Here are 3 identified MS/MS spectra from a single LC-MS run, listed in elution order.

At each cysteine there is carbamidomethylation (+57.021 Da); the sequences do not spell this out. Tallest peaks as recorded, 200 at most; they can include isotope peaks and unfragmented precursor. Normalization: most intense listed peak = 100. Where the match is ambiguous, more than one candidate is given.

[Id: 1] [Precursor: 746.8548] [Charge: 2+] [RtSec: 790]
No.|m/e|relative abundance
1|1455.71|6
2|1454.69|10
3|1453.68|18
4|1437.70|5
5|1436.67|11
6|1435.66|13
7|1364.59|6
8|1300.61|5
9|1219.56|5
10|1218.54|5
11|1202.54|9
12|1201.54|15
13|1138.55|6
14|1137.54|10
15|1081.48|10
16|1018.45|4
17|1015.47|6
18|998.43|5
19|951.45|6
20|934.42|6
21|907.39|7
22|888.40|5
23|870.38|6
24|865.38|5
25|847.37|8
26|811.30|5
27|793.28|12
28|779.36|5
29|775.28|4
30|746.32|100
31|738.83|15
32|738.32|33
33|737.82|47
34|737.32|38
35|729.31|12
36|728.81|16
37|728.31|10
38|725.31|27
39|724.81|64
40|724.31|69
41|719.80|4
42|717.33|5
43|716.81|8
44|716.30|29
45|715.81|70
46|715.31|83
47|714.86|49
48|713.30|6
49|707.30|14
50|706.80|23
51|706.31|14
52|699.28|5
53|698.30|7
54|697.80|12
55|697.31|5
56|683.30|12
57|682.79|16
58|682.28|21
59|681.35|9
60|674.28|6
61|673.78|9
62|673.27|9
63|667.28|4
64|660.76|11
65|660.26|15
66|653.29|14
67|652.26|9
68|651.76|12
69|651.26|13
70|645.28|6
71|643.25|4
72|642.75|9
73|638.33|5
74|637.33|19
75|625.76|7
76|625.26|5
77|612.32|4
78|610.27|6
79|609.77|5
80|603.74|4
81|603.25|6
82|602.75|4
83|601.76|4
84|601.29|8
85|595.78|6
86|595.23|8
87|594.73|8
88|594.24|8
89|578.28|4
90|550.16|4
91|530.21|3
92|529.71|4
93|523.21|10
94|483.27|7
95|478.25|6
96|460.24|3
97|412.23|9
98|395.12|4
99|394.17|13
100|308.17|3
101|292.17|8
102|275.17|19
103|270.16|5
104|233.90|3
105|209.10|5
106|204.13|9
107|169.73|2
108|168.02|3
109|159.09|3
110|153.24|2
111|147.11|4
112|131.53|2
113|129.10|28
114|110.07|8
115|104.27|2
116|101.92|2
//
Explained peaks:
y1 +K 147.11
y2 +G 204.13
y3 +A 275.17
y4 +H 412.23
y5 +A 483.27
y6 +E 612.32
y9 +QQM[Oxidation] 1015.47
y10 +W 1201.54
y10 2+ 601.29
y11 +Y 1364.59
b2 +KY 292.17
b3 +W 478.25
b8 1081.48
b9 +H 1218.54
b9 2+ 609.77
b10 2+ +A 645.28
y1-H2O 129.10
y8-NH3 870.38
y9-NH3 998.43
y10-CH4SO 1137.54
y11-CH4SO 1300.61
b3-H2O 460.24
b5-NH3 717.33
p-CH4SO 2+ 714.86
immonium H 110.07
immonium W 159.09
b9 2+ 13C 610.27
y10-CH4SO 13C 1138.55
y10 13C 1202.54
Possible identities:
1) KYWQQM[Oxidation]EAHAGK | 99%
Mods: oxidation on M6 | Elemental formula: C66H97N19O19S | Cleavages seen: 9 of 11 | Protein: Zinc finger CCCH domain-containing protein 7B (ZC3H7B, Q9UGR2) | Neutral mass: 1491.695 Da | Residues the ladder does not order: Q4-M6

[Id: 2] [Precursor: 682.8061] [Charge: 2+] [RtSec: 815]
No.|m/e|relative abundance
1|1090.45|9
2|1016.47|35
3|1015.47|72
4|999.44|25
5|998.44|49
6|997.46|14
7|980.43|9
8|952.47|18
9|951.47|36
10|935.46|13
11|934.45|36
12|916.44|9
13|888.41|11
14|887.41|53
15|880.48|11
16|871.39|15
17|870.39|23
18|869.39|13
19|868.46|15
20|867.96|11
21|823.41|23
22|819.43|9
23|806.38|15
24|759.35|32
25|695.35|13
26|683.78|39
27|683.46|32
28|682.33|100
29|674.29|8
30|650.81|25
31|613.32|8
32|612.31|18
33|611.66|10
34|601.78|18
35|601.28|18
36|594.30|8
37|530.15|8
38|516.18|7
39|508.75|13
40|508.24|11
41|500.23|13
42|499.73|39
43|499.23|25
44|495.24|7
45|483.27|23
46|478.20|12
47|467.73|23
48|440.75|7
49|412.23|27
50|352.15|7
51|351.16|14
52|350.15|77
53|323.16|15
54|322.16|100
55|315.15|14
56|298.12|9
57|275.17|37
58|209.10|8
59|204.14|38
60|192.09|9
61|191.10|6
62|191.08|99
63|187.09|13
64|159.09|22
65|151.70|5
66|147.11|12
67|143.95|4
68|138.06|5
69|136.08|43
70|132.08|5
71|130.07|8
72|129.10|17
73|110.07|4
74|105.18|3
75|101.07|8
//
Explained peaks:
y1 +K 147.11
y2 +G 204.14
y3 +A 275.17
y4 +H 412.23
y5 +A 483.27
y6 +E 612.31
y7 +M[Oxidation] 759.35
y8 +Q 887.41
y9 +Q 1015.47
y9 2+ 508.24
y10 2+ +W 601.28
b2 +YW 350.15
b3 +Q 478.20
b8 1090.45
y1-H2O 129.10
y6-H2O 594.30
y7-CH4SO 695.35
y8-CH4SO 823.41
y8-H2O 869.39
y8-NH3 870.39
y9-CH4SO 951.47
y9-H2O 997.46
y9-NH3 998.44
y9-H2O 2+ 499.23
y9-NH3 2+ 499.73
a2 322.16
p-CH4SO 2+ 650.81
p-NH3 2+ 674.29
int. AH 209.10
int. WQ 315.15
immonium Q 101.07
immonium H 110.07
immonium Y 136.08
immonium W 159.09
a2 13C 323.16
b2 13C 351.16
y9-NH3 2+ 13C 500.23
y9 2+ 13C 508.75
y6 13C 613.32
y8-NH3 13C 871.39
y8 13C 888.41
y9-CH4SO 13C 952.47
y9-NH3 13C 999.44
y9 13C 1016.47
Possible identities:
1) YWQQM[Oxidation]EAHAGK | 99%
Mods: oxidation on M5 | Elemental formula: C60H85N17O18S | Cleavages seen: 10 of 10 | Protein: Zinc finger CCCH domain-containing protein 7B (ZC3H7B, Q9UGR2) | Neutral mass: 1363.598 Da | Residues the ladder does not order: none

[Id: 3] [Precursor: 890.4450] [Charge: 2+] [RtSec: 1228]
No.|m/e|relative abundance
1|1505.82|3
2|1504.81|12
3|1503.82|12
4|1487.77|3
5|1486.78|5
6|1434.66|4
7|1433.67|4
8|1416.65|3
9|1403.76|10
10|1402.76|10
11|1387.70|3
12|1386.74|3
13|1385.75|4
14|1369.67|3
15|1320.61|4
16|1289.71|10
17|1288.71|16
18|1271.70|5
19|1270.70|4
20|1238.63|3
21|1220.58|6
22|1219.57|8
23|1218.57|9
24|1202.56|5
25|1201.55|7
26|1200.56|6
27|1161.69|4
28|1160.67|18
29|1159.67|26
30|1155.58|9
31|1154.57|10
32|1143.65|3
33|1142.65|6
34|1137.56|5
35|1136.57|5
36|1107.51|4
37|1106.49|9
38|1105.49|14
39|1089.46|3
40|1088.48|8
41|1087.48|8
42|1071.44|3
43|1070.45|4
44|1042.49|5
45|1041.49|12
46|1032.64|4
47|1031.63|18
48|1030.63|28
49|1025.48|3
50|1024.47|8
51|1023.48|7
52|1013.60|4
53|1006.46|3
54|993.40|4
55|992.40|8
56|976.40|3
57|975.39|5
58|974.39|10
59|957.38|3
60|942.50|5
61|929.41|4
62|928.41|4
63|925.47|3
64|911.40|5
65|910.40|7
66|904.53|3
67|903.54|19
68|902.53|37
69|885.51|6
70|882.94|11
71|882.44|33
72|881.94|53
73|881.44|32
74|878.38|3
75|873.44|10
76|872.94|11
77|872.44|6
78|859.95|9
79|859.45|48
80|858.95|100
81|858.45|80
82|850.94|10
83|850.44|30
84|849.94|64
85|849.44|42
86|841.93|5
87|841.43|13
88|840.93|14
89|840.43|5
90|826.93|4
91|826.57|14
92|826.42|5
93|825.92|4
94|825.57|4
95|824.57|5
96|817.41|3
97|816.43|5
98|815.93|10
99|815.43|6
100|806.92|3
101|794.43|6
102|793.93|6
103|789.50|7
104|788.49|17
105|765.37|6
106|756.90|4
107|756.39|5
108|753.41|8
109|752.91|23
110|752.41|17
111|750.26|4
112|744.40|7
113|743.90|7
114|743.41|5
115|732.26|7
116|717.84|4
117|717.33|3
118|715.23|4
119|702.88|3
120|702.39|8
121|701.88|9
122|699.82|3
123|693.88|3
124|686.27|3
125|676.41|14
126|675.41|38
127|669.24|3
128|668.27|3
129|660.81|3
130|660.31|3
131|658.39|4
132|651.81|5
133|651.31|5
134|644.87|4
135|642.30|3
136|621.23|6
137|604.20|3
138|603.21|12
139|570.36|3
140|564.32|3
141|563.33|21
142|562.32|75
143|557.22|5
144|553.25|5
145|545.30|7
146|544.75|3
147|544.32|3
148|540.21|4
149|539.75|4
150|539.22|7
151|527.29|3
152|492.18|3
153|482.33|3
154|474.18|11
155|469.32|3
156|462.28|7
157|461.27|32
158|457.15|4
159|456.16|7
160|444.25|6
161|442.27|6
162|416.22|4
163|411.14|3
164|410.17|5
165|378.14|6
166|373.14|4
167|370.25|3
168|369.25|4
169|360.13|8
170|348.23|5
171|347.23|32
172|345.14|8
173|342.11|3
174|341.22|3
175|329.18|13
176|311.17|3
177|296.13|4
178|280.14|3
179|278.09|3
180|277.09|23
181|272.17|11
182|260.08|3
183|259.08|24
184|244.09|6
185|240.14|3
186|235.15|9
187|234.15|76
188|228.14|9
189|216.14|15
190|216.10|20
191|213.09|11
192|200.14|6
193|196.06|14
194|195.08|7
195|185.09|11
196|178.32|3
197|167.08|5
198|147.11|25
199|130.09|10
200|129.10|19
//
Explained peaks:
y1 +K 147.11
y2 +S 234.15
y3 +L 347.23
y4 +N 461.27
y5 +T 562.32
y6 +I 675.41
y7 +I 788.49
y8 +N 902.53
y9 +K 1030.63
y10 +E 1159.67
y11 +E 1288.71
y11 2+ 644.87
y12 +N 1402.76
y12 2+ 701.88
y13 +T 1503.82
y13 2+ 752.41
y14 2+ +M[Oxidation] 825.92
b2 +EM[Oxidation] 277.09
b3 +T 378.14
b4 +N 492.18
b5 +E 621.23
b6 +E 750.26
b8 +KN 992.40
b9 +I 1105.49
b9 2+ 553.25
b10 +I 1218.57
b12 +TN 1433.67
y1-H2O 129.10
y1-NH3 130.09
y2-H2O 216.14
y4-NH3 444.25
y5-H2O 544.32
y5-NH3 545.30
y8-NH3 885.51
y9-NH3 1013.60
y10-NH3 1142.65
y11-H2O 1270.70
y11-NH3 1271.70
y13-NH3 1486.78
y13-H2O 2+ 743.41
y13-NH3 2+ 743.90
y14-CH4SO 2+ 793.93
b2-CH4SO 213.09
b2-H2O 259.08
b3-H2O 360.13
b5-CH4SO 557.22
b5-H2O 603.21
b6-H2O 732.26
b8-CH4SO 928.41
b8-H2O 974.39
b9-CH4SO 1041.49
b9-H2O 1087.48
b10-CH4SO 1154.57
b10-H2O 1200.56
b10-NH3 1201.55
b11-H2O 2+ 651.31
b12-CH4SO 1369.67
p-CH4SO 2+ 858.45
p-H2O 2+ 881.44
p-NH3 2+ 881.94
int. NI-CO 200.14
int. TN 216.10
int. NI 228.14
int. NE 244.09
int. ITN-H2O 311.17
int. ITN 329.18
int. NII 341.22
int. TNE 345.14
int. NEE 373.14
int. TNLS 416.22
int. NIIT 442.27
int. KNII 469.32
y2 13C 235.15
b2-H2O 13C 260.08
b2 13C 278.09
y3 13C 348.23
y4 13C 462.28
y5 13C 563.33
b11-H2O 2+ 13C 651.81
y6 13C 676.41
y12 2+ 13C 702.39
y12 2+ 13C2 702.88
y13-NH3 2+ 13C 744.40
y13 2+ 13C 752.91
y13 2+ 13C2 753.41
y7 13C 789.50
y14-CH4SO 2+ 13C 794.43
y14 2+ 13C 826.42
p-CH4SO 2+ 13C 858.95
p-CH4SO 2+ 13C2 859.45
p-CH4SO 2+ 13C3 859.95
p-NH3 2+ 13C 882.44
p-NH3 2+ 13C2 882.94
y8 13C 903.54
b8-CH4SO 13C 929.41
b8-H2O 13C 975.39
b8-H2O 13C2 976.40
b8 13C 993.40
y9 13C 1031.63
y9 13C2 1032.64
b9-CH4SO 13C 1042.49
b9-H2O 13C 1088.48
b9 13C 1106.49
y10-NH3 13C 1143.65
b10-CH4SO 13C 1155.58
y10 13C 1160.67
b10-NH3 13C 1202.56
b10 13C 1219.57
b10 13C2 1220.58
y11 13C 1289.71
y12 13C 1403.76
b12 13C 1434.66
y13-NH3 13C 1487.77
y13 13C 1504.81
y13 13C2 1505.82
Possible identities:
1) EM[Oxidation]TNEEKNIITNLSK | 99%
Mods: oxidation on M2 | Elemental formula: C73H126N20O29S | Cleavages seen: 14 of 14 | Protein: DNA topoisomerase 1 (TOP1, P11387) | Neutral mass: 1778.875 Da | Residues the ladder does not order: none

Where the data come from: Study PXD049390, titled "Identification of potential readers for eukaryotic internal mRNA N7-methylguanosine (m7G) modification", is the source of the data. In terms of species, the sample is from Homo sapiens. Streptavidin bead pull-downs eluted in LDS buffer, short SDS-PAGE cut into 10 bands, in-gel trypsin digestion; nanoLC-MS/MS (NanoAcquity, Luna C18) on Orbitrap Fusion Lumos, data-dependent acquisition. Sample conditions: strain: HepG2; material: cell lysate; extract: biotinylated RNA probe streptavidin pull-down; fraction: gel band 03. Peptides were generated by digestion with trypsin. The instrument in this experiment was Orbitrap Fusion Lumos.